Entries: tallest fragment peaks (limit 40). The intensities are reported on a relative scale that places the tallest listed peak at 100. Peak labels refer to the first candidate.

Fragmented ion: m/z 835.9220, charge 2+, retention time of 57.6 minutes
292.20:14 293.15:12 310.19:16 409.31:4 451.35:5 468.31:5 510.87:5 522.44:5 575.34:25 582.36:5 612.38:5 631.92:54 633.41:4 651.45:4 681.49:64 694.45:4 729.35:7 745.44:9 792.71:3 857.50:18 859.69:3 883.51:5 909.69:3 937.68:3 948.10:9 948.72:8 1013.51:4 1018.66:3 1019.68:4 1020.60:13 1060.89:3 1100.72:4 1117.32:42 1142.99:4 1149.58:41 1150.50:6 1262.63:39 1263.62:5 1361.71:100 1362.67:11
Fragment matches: y2 +QY (310.19) | y3 +V (409.31) | y4 +L (522.44) | y5 +E (651.45) | b1 +[+304.2054]-Y (468.31) | b2 +N (582.36) | b3 +F (729.35) | b4 +Q (857.50) | b5 +Y (1020.60) | b6 +E (1149.58) | b7 +L (1262.63) | b8 +V (1361.71) | y2-H2O (292.20) | y5-H2O (633.41) | b6+i (1150.50) | b7+i (1263.62) | b8+i (1362.67)
Putative IDs: {"[+304.2054]-YNFQYELVQY": "very strong, 99%"}
Modified residues: an iTRAQ 8-plex tag on the N-terminus
Calculated monoisotopic mass: 1669.8295 Da
Bonds covered: 8 of 9
Precursor neutral mass: 1669.829 Da
Residues whose order the peaks leave open: Q9-Y10

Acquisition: The sample derives from Rattus rattus. Sample details: material: INS-1E insulinoma cells; strain: INS-1E. Proteins were proteolysed with trypsin. Spectra from LTQ Orbitrap Velos, fragmentation method CID. Low-resolution MS/MS; allow 0.5 m/z on fragment masses.